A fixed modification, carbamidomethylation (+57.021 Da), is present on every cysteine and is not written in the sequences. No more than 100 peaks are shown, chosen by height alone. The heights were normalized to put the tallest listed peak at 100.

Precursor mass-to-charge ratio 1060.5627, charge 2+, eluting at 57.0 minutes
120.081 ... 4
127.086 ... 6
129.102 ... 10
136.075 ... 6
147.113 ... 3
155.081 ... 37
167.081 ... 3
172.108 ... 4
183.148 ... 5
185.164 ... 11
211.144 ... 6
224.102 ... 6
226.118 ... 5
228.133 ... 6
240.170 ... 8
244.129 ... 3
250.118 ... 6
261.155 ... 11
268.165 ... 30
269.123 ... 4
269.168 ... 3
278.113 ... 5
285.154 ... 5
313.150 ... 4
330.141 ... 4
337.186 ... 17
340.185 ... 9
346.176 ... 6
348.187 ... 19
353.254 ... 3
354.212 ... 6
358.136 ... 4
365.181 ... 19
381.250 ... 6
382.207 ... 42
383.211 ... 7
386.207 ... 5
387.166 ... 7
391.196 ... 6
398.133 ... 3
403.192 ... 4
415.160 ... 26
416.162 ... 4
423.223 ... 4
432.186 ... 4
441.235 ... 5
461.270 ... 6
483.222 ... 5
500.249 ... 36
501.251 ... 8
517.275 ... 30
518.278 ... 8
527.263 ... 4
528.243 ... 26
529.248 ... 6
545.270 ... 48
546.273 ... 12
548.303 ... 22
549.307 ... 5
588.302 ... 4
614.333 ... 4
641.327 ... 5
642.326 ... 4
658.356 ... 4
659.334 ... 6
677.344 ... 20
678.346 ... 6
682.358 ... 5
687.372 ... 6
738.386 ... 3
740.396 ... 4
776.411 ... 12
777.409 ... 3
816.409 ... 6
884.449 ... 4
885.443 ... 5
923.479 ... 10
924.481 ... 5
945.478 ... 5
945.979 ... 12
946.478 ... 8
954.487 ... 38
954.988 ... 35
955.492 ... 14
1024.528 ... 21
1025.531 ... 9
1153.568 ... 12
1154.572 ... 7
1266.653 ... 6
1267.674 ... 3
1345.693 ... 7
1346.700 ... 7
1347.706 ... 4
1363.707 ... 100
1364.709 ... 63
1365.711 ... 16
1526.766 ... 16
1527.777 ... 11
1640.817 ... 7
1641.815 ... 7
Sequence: LVPGLNYPLETFVESLSNK (99%)
Formula: C98H154N22O30 | Calculated mass: 2119.1201 Da | Matched intensity: 66% | Protein's organism: Homo sapiens | Observed mass: 2119.111 Da | Order taken from the database: L1-V2, P3-L5
What each peak is: 120.081 is immonium F, 129.102 is y1-H2O, 136.075 is immonium Y, 147.113 is y1, 185.164 is a2, 244.129 is y2-NH3, 261.155 is y2, 268.165 is int(PGL), 269.168 is int(PGL)+i, 285.154 is int(GLN), 340.185 is int(PLE), 348.187 is y3, 382.207 is int(PGLN), 383.211 is int(PGLN)+i, 391.196 is int(LNY), 441.235 is int(PLET), 461.270 is y4, 545.270 is int(PGLNY), 546.273 is int(PGLNY)+i, 548.303 is y5, 549.307 is y5+i, 588.302 is int(PLETF), 642.326 is int(PGLNYP), 659.334 is y6-H2O, 677.344 is y6, 678.346 is y6+i, 682.358 is y12²⁺, 687.372 is int(PLETFV), 740.396 is b7-NH3, 776.411 is y7, 777.409 is y7+i, 923.479 is y8, 924.481 is y8+i, 945.478 is y17-H2O²⁺, 945.979 is y17-NH3²⁺, 946.478 is y17-NH3²⁺+i, 954.487 is y17²⁺, 954.988 is y17²⁺+i, 955.492 is y17²⁺+2i, 1024.528 is y9, 1025.531 is y9+i, 1153.568 is y10, 1154.572 is y10+i, 1266.653 is y11, 1345.693 is y12-H2O, 1346.700 is y12-H2O+i, 1347.706 is y12-H2O+2i, 1363.707 is y12, 1364.709 is y12+i, 1365.711 is y12+2i, 1526.766 is y13, 1527.777 is y13+i, 1640.817 is y14, 1641.815 is y14+i

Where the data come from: The biological material was derived from Homo sapiens. Dissociation method: HCD.